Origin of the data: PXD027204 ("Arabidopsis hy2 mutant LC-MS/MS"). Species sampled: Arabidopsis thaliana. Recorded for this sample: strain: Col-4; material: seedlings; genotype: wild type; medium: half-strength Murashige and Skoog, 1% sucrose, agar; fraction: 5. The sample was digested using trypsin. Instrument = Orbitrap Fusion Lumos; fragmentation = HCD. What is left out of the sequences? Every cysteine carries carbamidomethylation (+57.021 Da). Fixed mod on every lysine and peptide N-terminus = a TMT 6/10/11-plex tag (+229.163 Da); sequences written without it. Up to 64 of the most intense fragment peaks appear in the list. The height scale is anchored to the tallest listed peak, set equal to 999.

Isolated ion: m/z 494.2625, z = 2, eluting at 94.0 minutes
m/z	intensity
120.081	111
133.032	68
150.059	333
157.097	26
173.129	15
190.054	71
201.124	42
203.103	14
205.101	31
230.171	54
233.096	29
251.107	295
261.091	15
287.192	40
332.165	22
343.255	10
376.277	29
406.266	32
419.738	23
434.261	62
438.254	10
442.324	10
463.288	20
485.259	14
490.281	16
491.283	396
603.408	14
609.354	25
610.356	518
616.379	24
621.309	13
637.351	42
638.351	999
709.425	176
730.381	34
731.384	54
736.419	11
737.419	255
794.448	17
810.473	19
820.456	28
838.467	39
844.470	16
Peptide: GFGFVTM (firm)
PTMs: only the fixed ones; Intensity explained: 86%; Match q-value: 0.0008; Cleavage: one end was not made by the enzyme; Order taken from the database: none
Peak identities: [(120.081, "immonium F"), (150.059, "y1"), (173.129, "int. VT-CO"), (201.124, "int. VT"), (230.171, "tag ion"), (233.096, "y2-H2O"), (251.107, "y2"), (287.192, "b1"), (332.165, "y3-H2O"), (406.266, "a2"), (434.261, "b2"), (463.288, "a3"), (485.259, "precursor-H2O++"), (491.283, "b3"), (610.356, "a4"), (638.351, "b4"), (709.425, "a5"), (737.419, "b5"), (810.473, "a6"), (820.456, "b6-H2O"), (838.467, "b6")]